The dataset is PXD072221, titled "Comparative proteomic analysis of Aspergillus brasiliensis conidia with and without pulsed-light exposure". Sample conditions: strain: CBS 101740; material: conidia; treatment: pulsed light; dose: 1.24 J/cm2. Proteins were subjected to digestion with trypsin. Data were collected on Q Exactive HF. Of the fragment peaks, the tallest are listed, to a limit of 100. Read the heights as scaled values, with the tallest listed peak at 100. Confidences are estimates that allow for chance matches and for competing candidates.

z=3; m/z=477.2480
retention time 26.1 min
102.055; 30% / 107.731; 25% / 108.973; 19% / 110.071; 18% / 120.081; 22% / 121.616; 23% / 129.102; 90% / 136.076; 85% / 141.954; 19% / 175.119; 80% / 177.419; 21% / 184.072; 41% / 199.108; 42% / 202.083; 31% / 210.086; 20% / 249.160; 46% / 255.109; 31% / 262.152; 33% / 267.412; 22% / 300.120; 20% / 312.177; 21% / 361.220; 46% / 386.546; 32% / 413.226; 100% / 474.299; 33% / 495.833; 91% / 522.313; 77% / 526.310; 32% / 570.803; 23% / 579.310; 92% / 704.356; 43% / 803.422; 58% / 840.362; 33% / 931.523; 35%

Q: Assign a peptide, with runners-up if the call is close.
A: GGSAPEKVDDLVSR (confidence 99%)

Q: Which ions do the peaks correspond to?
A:
  102.06 imm. E
  175.12 y1
  184.07 b3-H2O
  202.08 b3
  255.11 b4-H2O
  262.15 y2
  361.22 y3
  474.30 y4
  570.80 y10-NH3²⁺
  579.31 y10²⁺
  704.36 y6
  803.42 y7
  931.52 y8